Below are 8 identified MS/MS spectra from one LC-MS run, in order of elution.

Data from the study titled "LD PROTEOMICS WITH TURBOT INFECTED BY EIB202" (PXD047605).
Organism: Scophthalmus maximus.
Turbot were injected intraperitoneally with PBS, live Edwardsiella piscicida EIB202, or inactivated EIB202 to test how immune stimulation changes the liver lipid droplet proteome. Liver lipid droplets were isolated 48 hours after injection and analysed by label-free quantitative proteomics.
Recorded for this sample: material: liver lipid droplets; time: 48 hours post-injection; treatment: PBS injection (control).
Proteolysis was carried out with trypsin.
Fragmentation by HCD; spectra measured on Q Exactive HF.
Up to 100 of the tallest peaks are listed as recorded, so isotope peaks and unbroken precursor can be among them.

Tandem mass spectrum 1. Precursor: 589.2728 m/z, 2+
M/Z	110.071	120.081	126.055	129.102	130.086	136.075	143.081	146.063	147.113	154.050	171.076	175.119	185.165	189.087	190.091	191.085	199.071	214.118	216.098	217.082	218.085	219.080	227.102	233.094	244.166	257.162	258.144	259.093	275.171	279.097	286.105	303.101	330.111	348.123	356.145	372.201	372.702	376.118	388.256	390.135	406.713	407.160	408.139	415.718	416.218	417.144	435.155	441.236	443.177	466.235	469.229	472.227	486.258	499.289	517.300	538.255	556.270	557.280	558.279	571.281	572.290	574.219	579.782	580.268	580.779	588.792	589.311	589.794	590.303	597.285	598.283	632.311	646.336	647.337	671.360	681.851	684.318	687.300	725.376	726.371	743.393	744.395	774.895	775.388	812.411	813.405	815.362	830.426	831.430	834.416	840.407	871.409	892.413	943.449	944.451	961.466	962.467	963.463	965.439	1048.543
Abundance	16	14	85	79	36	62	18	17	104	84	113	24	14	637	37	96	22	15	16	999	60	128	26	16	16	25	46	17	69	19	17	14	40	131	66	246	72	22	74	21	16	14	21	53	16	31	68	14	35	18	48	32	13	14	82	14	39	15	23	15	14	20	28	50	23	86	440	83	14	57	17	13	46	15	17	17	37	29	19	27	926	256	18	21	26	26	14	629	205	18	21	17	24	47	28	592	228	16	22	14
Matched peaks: [(129.102, "y1-H2O"), (130.086, "y1-NH3"), (147.113, "y1"), (189.087, "a2"), (190.091, "a2 iso1"), (191.085, "internal MS-CO"), (199.071, "b2-H2O"), (217.082, "b2"), (218.085, "b2 iso1"), (219.080, "internal MS"), (227.102, "internal PE"), (257.162, "y2-H2O"), (258.144, "y2-NH3"), (259.093, "internal EE"), (275.171, "y2"), (330.111, "b3-H2O"), (348.123, "b3"), (356.145, "internal PEE"), (372.201, "y6++"), (372.702, "y6++ iso1"), (388.256, "y3"), (406.713, "y7-H2O++"), (407.160, "a4"), (415.718, "y7++"), (416.218, "y7++ iso1"), (417.144, "b4-H2O"), (435.155, "b4"), (443.177, "internal SPEE"), (469.229, "internal PEEL"), (472.227, "y8-H2O++"), (499.289, "y4-H2O"), (517.300, "y4"), (580.268, "p-H2O++"), (597.285, "internal PEELQ"), (598.283, "internal PEELQ iso1"), (646.336, "y5"), (647.337, "y5 iso1"), (726.371, "y6-NH3"), (743.393, "y6"), (744.395, "y6 iso1"), (812.411, "y7-H2O"), (813.405, "y7-NH3"), (830.426, "y7"), (831.430, "y7 iso1"), (943.449, "y8-H2O"), (944.451, "y8-H2O iso1"), (961.466, "y8"), (962.467, "y8 iso1"), (963.463, "y8 iso2")]
Candidates:
#1 SEMSPEELQK 99%
Precursor neutral mass: 1176.531 Da | Order not fixed by the main ion series: S1-E2

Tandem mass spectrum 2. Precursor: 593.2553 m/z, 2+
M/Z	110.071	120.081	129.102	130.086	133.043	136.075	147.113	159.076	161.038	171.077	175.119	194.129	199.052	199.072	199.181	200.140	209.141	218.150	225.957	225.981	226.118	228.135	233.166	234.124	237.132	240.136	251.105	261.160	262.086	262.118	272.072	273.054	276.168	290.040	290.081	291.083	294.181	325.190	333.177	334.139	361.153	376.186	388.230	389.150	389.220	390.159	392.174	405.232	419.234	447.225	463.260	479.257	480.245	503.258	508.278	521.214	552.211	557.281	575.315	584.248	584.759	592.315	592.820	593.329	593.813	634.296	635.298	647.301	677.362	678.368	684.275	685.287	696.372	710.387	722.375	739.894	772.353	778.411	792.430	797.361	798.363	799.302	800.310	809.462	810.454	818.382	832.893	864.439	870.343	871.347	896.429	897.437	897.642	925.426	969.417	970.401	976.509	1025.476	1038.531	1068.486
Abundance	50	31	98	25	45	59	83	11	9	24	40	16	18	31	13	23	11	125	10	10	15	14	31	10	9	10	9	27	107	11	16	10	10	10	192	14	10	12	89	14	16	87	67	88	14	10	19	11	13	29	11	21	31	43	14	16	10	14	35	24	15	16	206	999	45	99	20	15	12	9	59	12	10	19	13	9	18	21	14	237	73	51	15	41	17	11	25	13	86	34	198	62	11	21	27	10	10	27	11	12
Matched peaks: [(133.043, "a1"), (136.075, "imm(Y)"), (175.119, "y1"), (262.086, "a2"), (272.072, "b2-H2O"), (290.081, "b2"), (291.083, "b2 iso1"), (361.153, "a3"), (388.230, "y4"), (389.150, "b3"), (503.258, "y5"), (552.211, "b4"), (584.248, "p-H2O++"), (634.296, "y6"), (635.298, "y6 iso1"), (797.361, "y7"), (798.363, "y7 iso1"), (896.429, "y8"), (897.437, "y8 iso1"), (1025.476, "y9")]
Candidates:
#1 C(+57.02)EVYMDGGVR 99%
Protein's organism: Scophthalmus maximus | Precursor neutral mass: 1184.496 Da | Order not fixed by the main ion series: G7-V9
Likely co-fragmented peptide: INEKPQVVADYEC(+57.02)GR (3+), giving b2 228.135, y3 392.174, y4 521.214, y5 684.275, b6 710.387, y6 799.302, y7 870.343

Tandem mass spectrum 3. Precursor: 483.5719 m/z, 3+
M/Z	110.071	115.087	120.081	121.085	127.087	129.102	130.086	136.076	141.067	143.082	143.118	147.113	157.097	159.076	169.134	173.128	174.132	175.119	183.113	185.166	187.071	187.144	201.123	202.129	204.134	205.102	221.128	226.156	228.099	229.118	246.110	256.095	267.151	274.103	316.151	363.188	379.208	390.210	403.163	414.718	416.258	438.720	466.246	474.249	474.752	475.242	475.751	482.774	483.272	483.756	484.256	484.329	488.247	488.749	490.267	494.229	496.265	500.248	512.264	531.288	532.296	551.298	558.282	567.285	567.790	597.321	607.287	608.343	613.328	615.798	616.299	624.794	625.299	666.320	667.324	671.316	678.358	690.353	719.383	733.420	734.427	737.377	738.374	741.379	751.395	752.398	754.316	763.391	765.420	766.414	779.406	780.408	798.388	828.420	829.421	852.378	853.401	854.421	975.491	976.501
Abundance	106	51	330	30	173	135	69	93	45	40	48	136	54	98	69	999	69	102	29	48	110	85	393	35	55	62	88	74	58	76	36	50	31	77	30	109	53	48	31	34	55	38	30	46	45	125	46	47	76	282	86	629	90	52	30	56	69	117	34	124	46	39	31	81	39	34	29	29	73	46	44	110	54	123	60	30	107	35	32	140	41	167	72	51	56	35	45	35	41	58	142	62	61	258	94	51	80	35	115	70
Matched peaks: [(110.071, "imm(H)"), (120.081, "imm(F)"), (121.085, "imm(F) iso1"), (129.102, "y1-H2O"), (130.086, "y1-NH3"), (141.067, "internal GT-H2O"), (147.113, "y1"), (159.076, "internal GT"), (173.128, "a2"), (174.132, "a2 iso1"), (183.113, "b2-H2O"), (201.123, "b2"), (202.129, "b2 iso1"), (229.118, "internal LD"), (256.095, "internal DGT-H2O"), (274.103, "internal DGT"), (316.151, "b3"), (363.188, "y3"), (379.208, "internal QIH"), (414.718, "y7++"), (488.247, "y8++"), (488.749, "y8++ iso1"), (500.248, "y4"), (558.282, "y10-H2O++"), (567.285, "y10++"), (567.790, "y10++ iso1"), (613.328, "y5"), (615.798, "y11-H2O++"), (616.299, "y11-H2O++ iso1"), (624.794, "y11++"), (625.299, "y11++ iso1"), (741.379, "y6"), (828.420, "y7"), (829.421, "y7 iso1"), (975.491, "y8"), (976.501, "y8 iso1")]
Candidates:
#1 SLDGTFSQIHSEK 99%
Precursor neutral mass: 1447.694 Da | Order not fixed by the main ion series: S1-L2, G4-T5, S11-E12

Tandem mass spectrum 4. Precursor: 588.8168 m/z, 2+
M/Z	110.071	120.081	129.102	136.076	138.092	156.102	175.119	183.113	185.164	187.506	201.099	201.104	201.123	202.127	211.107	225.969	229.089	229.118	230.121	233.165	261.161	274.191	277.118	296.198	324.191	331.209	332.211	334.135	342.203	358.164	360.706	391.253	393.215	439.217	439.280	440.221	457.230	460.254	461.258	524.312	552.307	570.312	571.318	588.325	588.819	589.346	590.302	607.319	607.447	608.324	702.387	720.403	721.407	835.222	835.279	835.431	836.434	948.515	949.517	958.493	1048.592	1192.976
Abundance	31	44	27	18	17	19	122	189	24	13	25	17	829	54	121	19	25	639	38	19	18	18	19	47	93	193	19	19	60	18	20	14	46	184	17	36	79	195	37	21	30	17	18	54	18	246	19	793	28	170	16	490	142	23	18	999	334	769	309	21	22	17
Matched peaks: [(120.081, "imm(F)"), (175.119, "y1"), (201.123, "a2"), (202.127, "a2 iso1"), (211.107, "b2-H2O"), (229.118, "b2"), (230.121, "b2 iso1"), (233.165, "internal IF-CO"), (261.161, "internal IF"), (274.191, "y2"), (277.118, "internal FE"), (324.191, "b3-H2O"), (331.209, "y3"), (332.211, "y3 iso1"), (342.203, "b3"), (360.706, "y6++"), (439.217, "b4-H2O"), (440.221, "b4-H2O iso1"), (457.230, "b4"), (460.254, "y4"), (461.258, "y4 iso1"), (552.307, "b5-H2O"), (570.312, "b5"), (588.819, "p++"), (607.319, "y5"), (608.324, "y5 iso1"), (702.387, "y6-H2O"), (720.403, "y6"), (721.407, "y6 iso1"), (835.431, "y7"), (836.434, "y7 iso1"), (948.515, "y8"), (949.517, "y8 iso1")]
Candidates:
#1 EVIDIFEGVR 99%
Precursor neutral mass: 1175.619 Da | Order not fixed by the main ion series: E1-V2

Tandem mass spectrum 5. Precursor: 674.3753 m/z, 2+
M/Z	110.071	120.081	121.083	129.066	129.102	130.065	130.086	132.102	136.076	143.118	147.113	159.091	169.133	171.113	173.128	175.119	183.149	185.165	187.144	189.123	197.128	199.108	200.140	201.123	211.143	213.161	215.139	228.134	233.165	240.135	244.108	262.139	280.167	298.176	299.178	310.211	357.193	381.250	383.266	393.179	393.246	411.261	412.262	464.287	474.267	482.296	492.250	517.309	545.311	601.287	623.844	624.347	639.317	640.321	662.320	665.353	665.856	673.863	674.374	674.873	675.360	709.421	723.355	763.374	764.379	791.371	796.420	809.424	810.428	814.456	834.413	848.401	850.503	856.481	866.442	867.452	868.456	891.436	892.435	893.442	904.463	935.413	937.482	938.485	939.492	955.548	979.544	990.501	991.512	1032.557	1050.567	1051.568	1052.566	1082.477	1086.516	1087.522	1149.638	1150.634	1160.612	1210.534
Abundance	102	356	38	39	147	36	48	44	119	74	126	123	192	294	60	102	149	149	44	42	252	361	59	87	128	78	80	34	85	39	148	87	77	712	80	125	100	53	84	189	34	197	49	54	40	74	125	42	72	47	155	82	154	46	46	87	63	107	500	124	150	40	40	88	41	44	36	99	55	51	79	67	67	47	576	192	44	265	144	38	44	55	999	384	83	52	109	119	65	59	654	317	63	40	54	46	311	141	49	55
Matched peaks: [(120.081, "imm(F)"), (121.083, "imm(F) iso1"), (129.066, "internal AG"), (129.102, "y1-H2O"), (130.086, "y1-NH3"), (147.113, "y1"), (169.133, "internal PV-CO"), (171.113, "a2"), (185.165, "internal VI-CO"), (197.128, "internal PV"), (199.108, "b2"), (213.161, "internal VI"), (228.134, "internal GGI"), (262.139, "y2"), (280.167, "b3-H2O"), (298.176, "b3"), (299.178, "b3 iso1"), (310.211, "internal PVI"), (381.250, "internal PVIA"), (383.266, "a4"), (393.179, "y3"), (393.246, "b4-H2O"), (411.261, "b4"), (412.262, "b4 iso1"), (464.287, "b5-H2O"), (482.296, "b5"), (492.250, "y4"), (623.844, "y12++"), (624.347, "y12++ iso1"), (639.317, "y5"), (640.321, "y5 iso1"), (674.374, "p++"), (674.873, "p++ iso1"), (709.421, "b8"), (809.424, "y7"), (810.428, "y7 iso1"), (866.442, "y8"), (867.452, "y8 iso1"), (868.456, "y8 iso2"), (937.482, "y9"), (938.485, "y9 iso1"), (939.492, "y9 iso2"), (1032.557, "y10-H2O"), (1050.567, "y10"), (1051.568, "y10 iso1"), (1052.566, "y10 iso2"), (1149.638, "y11"), (1150.634, "y11 iso1")]
Candidates:
#1 TPVIAGGIFVMDK 90%
Precursor neutral mass: 1346.736 Da | Order not fixed by the main ion series: G7-I8

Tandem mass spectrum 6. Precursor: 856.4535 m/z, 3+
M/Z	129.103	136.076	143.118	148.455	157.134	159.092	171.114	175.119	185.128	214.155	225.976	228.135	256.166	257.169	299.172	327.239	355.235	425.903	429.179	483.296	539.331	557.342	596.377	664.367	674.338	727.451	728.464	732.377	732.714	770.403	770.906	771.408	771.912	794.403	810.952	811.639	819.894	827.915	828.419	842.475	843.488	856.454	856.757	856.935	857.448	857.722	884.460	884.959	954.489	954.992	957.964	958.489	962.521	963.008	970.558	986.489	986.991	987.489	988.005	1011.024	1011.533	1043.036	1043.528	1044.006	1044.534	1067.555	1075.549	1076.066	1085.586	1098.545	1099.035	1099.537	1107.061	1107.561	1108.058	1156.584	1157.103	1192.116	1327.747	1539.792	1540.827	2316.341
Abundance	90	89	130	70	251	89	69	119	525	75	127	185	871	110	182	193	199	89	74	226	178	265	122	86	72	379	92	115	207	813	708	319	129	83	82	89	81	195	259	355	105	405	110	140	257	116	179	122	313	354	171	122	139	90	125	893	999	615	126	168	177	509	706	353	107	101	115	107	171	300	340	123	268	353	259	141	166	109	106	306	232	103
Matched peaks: [(143.118, "internal AV-CO"), (157.134, "a2"), (171.114, "internal AV"), (175.119, "y1"), (185.128, "b2"), (228.135, "internal VQ"), (256.166, "b3"), (257.169, "b3 iso1"), (299.172, "internal AVQ"), (327.239, "a4"), (355.235, "b4"), (483.296, "b5"), (539.331, "y5-H2O"), (557.342, "y5"), (596.377, "b6"), (664.367, "y12++"), (727.451, "y7"), (770.403, "y14++"), (770.906, "y14++ iso1"), (771.408, "y14++ iso2"), (771.912, "y14++ iso3"), (827.915, "y15++"), (828.419, "y15++ iso1"), (842.475, "y8"), (856.454, "p+++"), (884.460, "y16++"), (884.959, "y16++ iso1"), (954.489, "y18-CH4SO++"), (954.992, "y18-CH4SO++ iso1"), (957.964, "y17++"), (970.558, "y9"), (986.489, "y18++"), (986.991, "y18++ iso1"), (987.489, "y18++ iso2"), (1043.036, "y19++"), (1085.586, "y10"), (1098.545, "y20-NH3++"), (1107.061, "y20++"), (1107.561, "y20++ iso1"), (1108.058, "y20++ iso2"), (1156.584, "y21++"), (1192.116, "y22++"), (1539.792, "y14")]
Candidates:
#1 ALAVQLGM(+15.99)LDPDEIDKDGIPLTAR 99%
Precursor neutral mass: 2566.339 Da | Order not fixed by the main ion series: A1-L2, P11-D12, E13-I14, G18-I19, P20-A23

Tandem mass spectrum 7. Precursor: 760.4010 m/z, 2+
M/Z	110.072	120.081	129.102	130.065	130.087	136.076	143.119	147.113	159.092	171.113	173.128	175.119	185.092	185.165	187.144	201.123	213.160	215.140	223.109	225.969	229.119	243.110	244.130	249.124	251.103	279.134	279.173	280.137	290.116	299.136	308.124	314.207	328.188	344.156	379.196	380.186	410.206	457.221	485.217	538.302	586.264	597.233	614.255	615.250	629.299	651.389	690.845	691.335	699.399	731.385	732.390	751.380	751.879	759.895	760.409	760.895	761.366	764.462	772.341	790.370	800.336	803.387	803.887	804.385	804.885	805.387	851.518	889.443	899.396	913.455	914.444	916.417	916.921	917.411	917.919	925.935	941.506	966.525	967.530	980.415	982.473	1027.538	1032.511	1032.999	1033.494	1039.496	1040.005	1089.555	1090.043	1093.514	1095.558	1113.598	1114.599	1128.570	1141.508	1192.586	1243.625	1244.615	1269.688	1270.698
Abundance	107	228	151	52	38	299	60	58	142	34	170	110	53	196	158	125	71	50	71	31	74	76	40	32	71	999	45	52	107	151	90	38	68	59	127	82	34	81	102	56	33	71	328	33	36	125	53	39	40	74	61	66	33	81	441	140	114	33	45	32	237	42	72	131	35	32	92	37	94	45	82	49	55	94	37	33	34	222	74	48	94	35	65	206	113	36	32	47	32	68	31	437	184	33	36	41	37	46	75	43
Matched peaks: [(120.081, "imm(F)"), (136.076, "imm(Y)"), (175.119, "y1"), (223.109, "a2"), (244.130, "internal SGV"), (251.103, "b2"), (290.116, "b3-H2O"), (308.124, "b3"), (314.207, "internal SII"), (538.302, "y4"), (651.389, "y5"), (751.380, "p-H2O++"), (751.879, "p-H2O++ iso1"), (764.462, "y6"), (966.525, "y8"), (967.530, "y8 iso1"), (1113.598, "y9"), (1114.599, "y9 iso1"), (1269.688, "y11"), (1270.698, "y11 iso1")]
Candidates:
#1 YSGVFDSIITVYR 90%
Precursor neutral mass: 1518.787 Da | Order not fixed by the main ion series: Y1-S2, D6-S7, T10-Y12

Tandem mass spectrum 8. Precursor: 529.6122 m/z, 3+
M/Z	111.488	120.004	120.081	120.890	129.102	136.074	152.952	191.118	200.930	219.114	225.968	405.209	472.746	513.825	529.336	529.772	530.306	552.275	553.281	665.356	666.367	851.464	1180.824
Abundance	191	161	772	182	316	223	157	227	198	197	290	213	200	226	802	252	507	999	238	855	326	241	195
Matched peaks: [(120.081, "imm(F)"), (191.118, "a2"), (219.114, "b2"), (405.209, "y3"), (552.275, "y4"), (553.281, "y4 iso1"), (665.356, "y5"), (851.464, "y7")]
Candidates:
#1 FAFEGIASVLFETR 90%
Precursor neutral mass: 1585.815 Da | Order not fixed by the main ion series: F1-A2, F3-A7, S8-V9, E12-R14